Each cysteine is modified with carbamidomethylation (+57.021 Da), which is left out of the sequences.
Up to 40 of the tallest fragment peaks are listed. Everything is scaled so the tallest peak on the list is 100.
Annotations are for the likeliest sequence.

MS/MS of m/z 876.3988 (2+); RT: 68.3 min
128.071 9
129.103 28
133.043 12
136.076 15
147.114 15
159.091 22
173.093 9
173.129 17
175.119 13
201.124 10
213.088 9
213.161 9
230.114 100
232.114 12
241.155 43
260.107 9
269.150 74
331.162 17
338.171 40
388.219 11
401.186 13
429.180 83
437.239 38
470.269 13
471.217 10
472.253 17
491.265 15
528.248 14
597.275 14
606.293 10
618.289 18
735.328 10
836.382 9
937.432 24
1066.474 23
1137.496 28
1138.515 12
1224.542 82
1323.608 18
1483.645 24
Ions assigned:
y1 147.114
y4 491.265
y5 606.293
y6 735.328
y7 836.382
y8 937.432
y9 1066.474
y11 1224.542
y12 1323.608
y13 1483.645
b2 269.150
b3 429.180
b4 528.248
y1-H2O 129.103
y2-NH3 201.124
b5-H2O 597.275
a2 241.155
a3 401.186
int. CV-CO 232.114
int. CV 260.107
immonium C(cam) 133.043
Peptide call: [+26.0157]-IECVSAETTEDCIAK
Confidence: moderate, 80%

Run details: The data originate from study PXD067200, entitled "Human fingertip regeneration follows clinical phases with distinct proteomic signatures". The origin of the sample is Homo sapiens. Sample conditions: material: wound fluid; clinical group: fingertip amputation wound; treatment: silicone finger cap. The peptides come from proteins digested with trypsin. Which instrument? Q Exactive HF.